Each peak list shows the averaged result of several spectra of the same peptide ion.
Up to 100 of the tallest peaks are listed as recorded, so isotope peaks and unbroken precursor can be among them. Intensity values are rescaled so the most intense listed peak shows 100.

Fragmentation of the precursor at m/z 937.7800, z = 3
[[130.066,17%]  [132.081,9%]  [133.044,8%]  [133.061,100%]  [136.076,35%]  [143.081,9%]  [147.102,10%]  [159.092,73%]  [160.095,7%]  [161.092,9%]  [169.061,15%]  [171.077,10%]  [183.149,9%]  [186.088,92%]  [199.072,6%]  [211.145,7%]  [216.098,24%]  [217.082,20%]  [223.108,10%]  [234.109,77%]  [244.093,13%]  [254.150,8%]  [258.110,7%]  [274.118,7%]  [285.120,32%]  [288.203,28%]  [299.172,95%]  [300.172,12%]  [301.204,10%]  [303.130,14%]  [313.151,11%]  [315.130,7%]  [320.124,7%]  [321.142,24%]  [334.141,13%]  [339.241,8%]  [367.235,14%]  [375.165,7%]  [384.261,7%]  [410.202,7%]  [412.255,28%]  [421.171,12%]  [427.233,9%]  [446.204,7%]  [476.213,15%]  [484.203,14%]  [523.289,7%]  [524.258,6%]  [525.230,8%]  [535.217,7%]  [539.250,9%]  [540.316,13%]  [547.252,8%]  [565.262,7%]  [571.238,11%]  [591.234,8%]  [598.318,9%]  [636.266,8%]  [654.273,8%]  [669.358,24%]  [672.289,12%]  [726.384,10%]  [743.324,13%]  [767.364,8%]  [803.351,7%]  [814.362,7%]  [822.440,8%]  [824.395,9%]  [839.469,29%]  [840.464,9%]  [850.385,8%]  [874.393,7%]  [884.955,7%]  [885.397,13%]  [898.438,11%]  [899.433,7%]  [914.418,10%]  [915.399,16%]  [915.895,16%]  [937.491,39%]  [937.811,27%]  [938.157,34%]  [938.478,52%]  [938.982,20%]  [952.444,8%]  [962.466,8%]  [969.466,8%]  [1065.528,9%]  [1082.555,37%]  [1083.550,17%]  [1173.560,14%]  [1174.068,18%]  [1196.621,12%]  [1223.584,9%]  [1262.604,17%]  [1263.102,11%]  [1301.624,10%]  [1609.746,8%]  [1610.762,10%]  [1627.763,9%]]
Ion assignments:
* 133.061 = y1
* 299.172 = b3
* 186.088 = b2
* 234.109 = y2
* 159.092 = imm(W)
* 1082.555 = b10
* 136.076 = imm(Y)
* 839.469 = b8
* 412.255 = b4
* 321.142 = y3
* 669.358 = b6
* 216.098 = y2-18
* 217.082 = y2-17
* 1083.550 = b10 M+1
* 169.061 = b2-17
* 303.130 = y3-18
* 484.203 = y4
* 743.324 = y7
* 244.093 = internal NE
* 540.316 = b5
* 885.397 = y9
* 672.289 = y6
* 300.172 = internal WL
* 571.238 = y5
* 726.384 = b7
* 1610.762 = b16-17
* 840.464 = b8 M+1
* 1065.528 = b10-17
* 143.081 = internal AA
* 654.273 = y6-18
* 133.044 = imm(C(cam))
* 822.440 = b8-17
* 315.130 = internal QEG
* 258.110 = internal QE
* 274.118 = internal SW
* 384.261 = a4
* 160.095 = imm(W) M+1
* 523.289 = b5-17
* 814.362 = y8
Peptide call: GQILQEGINELGAGC(cam)SWLAAATSYSTN
Conf.: 99%
Monoisotopic mass: 2810.3181 Da | Protein: Pyruvate dehydrogenase E1 component (aceE, P0AFG8) | Location: 563-589 | Protein's organism: Escherichia coli | Order not fixed by the main ion series: G1-Q2, N9-E10, L11-L18

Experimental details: The sample was prepared from Escherichia coli. Fragmentation = HCD.